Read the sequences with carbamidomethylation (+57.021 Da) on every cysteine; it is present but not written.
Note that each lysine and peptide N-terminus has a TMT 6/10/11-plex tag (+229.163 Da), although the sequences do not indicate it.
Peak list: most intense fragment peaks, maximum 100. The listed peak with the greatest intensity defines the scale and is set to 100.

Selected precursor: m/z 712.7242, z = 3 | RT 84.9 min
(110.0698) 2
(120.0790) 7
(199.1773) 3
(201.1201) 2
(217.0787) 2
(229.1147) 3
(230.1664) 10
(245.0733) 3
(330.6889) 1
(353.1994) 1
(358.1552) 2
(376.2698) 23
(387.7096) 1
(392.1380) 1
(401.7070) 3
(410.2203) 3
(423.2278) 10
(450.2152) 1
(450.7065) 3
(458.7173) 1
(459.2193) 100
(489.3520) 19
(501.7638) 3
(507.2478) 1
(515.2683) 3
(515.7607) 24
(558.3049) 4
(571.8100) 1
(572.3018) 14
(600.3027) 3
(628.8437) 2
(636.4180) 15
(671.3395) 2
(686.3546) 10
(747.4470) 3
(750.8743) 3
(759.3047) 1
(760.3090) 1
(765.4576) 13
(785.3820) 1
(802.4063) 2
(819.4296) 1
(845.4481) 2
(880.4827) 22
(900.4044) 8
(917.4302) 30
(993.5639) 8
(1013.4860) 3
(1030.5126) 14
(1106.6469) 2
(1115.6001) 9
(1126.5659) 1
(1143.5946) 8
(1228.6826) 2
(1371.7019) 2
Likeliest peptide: RACANDLLIDEFLK
Posterior probability: 99%
PTMs: only the fixed ones
Chemical formula: C89[13C]8H160N22[15N]2O27S
Mass error: -14.4 ppm
Explained intensity: 90%
Bond coverage: 9 of 13
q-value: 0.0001
Protein: Mitogen-activated protein kinase kinase kinase 5 (Map3k5, O35099)
Residues: 933-946
Stretches of unproven order: R1-N5
Assignments:
mz,ion
120.0790,imm F
201.1201,internal DL-CO
217.0787,internal DE-CO
229.1147,internal DL
230.1664,tag ion
245.0733,internal DE
358.1552,internal IDE
376.2698,y1
392.1380,internal DEF
401.7070,b5++
450.2152,b6-H2O++
450.7065,b6-NH3++
459.2193,b6++
489.3520,y2
507.2478,b7-NH3++
515.7607,b7++
572.3018,b8++
600.3027,b3-NH3
628.8437,b9++
636.4180,y3
671.3395,b4-NH3
686.3546,b10++
747.4470,y4-H2O
750.8743,b11++
765.4576,y4
785.3820,b5-NH3
802.4063,b5
880.4827,y5
900.4044,b6-NH3
917.4302,b6
993.5639,y6
1013.4860,b7-NH3
1030.5126,b7
1106.6469,y7
1115.6001,a8
1126.5659,b8-NH3
1143.5946,b8
1371.7019,b10

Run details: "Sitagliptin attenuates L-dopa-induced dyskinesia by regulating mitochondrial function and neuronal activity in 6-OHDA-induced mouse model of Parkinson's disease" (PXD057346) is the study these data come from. This sample is of Mus musculus origin. Striatal proteins digested on S-Trap with trypsin/LysC, TMT 11-plex labelled, pooled, high-pH reversed-phase fractionated into 24 fractions; nanoLC on C18 with Orbitrap Exploris 240 plus FAIMS Pro (CV -45/-60), HCD MS/MS. Sample conditions: run type: fraction series; material: striatum; mixed conditions: vehicle + L-dopa and sitagliptin + L-dopa; fraction: fraction 01. The proteins were cleaved with trypsin. Setup: Orbitrap Exploris 240, HCD.